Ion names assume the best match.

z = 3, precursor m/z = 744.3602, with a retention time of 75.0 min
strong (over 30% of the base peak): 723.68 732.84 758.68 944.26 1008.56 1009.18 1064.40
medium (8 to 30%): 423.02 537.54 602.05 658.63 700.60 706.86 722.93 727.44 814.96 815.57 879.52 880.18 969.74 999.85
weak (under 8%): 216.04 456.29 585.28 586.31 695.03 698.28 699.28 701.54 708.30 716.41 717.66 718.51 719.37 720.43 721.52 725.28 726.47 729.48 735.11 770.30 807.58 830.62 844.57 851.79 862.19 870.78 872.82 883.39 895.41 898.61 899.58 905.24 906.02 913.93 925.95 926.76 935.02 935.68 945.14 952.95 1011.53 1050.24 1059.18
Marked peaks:
944.26 → y16++
1008.56 → y17++
758.68 → y13++
879.52 → y15++
814.96 → y14++
999.85 → y17-H2O++ or y17-NH3++
722.93 → y12++
658.63 → y11++
700.60 → y18-H2O+++
969.74 → b17-H2O++
602.05 → y10++
537.54 → y9++
423.02 → y7++
698.28 → b6-H2O
716.41 → b6
1059.18 → y18++
844.57 → y7
770.30 → b7-NH3
216.04 → b2
585.28 → b5-H2O
913.93 → b16++
Ranking:
1) NTEEEIAELENDIRGIEEK | 99%
PTMs: none | Molecular formula: C92H151N25O39 | Precursor error: -0.6 ppm | Cleavages seen: 12 of 18 | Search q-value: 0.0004 | Measured neutral mass: 2230.059 Da

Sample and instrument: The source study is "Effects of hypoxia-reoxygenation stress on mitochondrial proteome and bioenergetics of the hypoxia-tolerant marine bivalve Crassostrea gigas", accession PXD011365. The sample comes from Magallana gigas. Recorded for this sample: material: gill mitochondria. The sample was digested using trypsin. The experiment used CID for fragmentation. Fragment tolerance: 0.5 m/z.